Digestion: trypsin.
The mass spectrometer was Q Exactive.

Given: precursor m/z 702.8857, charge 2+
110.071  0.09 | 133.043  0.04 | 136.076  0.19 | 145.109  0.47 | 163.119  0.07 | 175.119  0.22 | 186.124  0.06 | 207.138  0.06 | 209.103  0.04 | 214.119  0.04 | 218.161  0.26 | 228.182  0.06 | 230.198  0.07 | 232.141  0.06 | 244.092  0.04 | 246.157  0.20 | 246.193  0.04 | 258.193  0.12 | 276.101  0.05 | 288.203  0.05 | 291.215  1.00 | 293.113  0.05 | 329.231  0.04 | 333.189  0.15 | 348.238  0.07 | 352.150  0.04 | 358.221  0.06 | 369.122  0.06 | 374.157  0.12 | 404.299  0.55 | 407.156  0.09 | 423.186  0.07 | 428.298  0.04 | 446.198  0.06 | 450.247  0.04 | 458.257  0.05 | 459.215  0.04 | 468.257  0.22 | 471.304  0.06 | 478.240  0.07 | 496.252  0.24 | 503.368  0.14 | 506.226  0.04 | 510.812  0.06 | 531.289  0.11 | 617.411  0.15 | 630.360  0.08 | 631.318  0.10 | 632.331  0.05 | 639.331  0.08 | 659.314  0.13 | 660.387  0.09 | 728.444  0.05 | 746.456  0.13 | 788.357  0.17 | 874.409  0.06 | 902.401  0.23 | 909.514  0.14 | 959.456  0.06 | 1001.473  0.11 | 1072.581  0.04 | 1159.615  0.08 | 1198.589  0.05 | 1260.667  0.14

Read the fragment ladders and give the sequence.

At charge 2+, a precursor m/z of 702.8857 gives a neutral mass of 1403.757 Da.

The y-ion series, read from the C-terminus, with a start of 19.018 (water plus a proton):
y1 291.215: +272.197 = K(+144.10)
y2 404.299: +113.084 = L/I
y3 503.368: +99.069 = V
y4 617.411: +114.043 = N
y5 746.456: +129.045 = E
y6 909.514: +163.058 = Y
y7 1072.581: +163.067 = Y
y8 1159.615: +87.034 = S
MH+ - last y ion: 245.15 = T with the terminal +144.10

b series read N-terminus first; origin at a proton (1.007):
b1 246.157: +245.150 = T with the terminal +144.10
b2 333.189: +87.032 = S
b3 496.252: +163.063 = Y
b4 659.314: +163.062 = Y
b5 788.357: +129.043 = E
b6 902.401: +114.044 = N
b7 1001.473: +99.072 = V
Gap from the last b ion to MH+ - H2O: 385.28 = a gap (could be K(+144.10) + L/I, in either order)

(itraq4)-TSYYENVIK(itraq4), calculated mass 1403.754 Da, is the peptide that was matched. The steps do not tell L from I, so the letters chosen there are not shown by the ladders.

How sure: near certain
Peak annotations: y1 = 291.22, y2 = 404.30, y3 = 503.37, y4 = 617.41, y5 = 746.46, y6 = 909.51, y7 = 1072.58, y8 = 1159.62, b1 = 246.16, b2 = 333.19, b3 = 496.25, b4 = 659.31, b5 = 788.36, b6 = 902.40, b7 = 1001.47, y5-H2O = 728.44, b3-H2O = 478.24, a1 = 218.16, a3 = 468.26, a4 = 631.32, a6 = 874.41, NV-CO internal = 186.12, NV internal = 214.12, EN internal = 244.09, YE internal = 293.11, YEN internal = 407.16, YENV internal = 506.23, imm. Y = 136.08, whole tag = 145.11